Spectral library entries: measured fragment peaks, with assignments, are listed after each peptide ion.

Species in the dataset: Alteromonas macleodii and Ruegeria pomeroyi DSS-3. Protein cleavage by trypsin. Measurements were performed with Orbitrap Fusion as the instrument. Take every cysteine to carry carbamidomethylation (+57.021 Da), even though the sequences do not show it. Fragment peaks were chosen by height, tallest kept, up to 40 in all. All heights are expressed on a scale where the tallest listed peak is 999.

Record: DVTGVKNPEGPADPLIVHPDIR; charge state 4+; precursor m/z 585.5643
155.08 64 int(GP)
169.10 76 int(PA)
169.13 67
171.15 99
173.09 67
173.13 92 int(VT-CO)
175.12 189 y1
183.15 87 int(PL-CO)
187.11 999 a2
199.14 55
201.12 85 int(VT)
211.14 131 int(PL)
215.10 253 b2
226.12 91 int(GPA)
227.10 81 int(PE)
284.12 155 int(PEG)
288.20 742 y2
324.23 84 int(PLI)
341.15 149 int(NPE)
483.26 66 y4-NH3
500.28 372 y4
530.32 180 y9²⁺
567.24 99 int(PEGPAD)
577.27 94
609.26 82
637.34 271 y5
674.33 95
689.34 93 b14²⁺
690.33 201
700.40 62
714.38 100 b7
736.41 320 y6
772.44 68
803.42 137
813.44 57 y15²⁺
836.36 60
849.49 169 y7
870.39 58
968.43 64
1059.63 285 y9
Assignment confidence: 0.99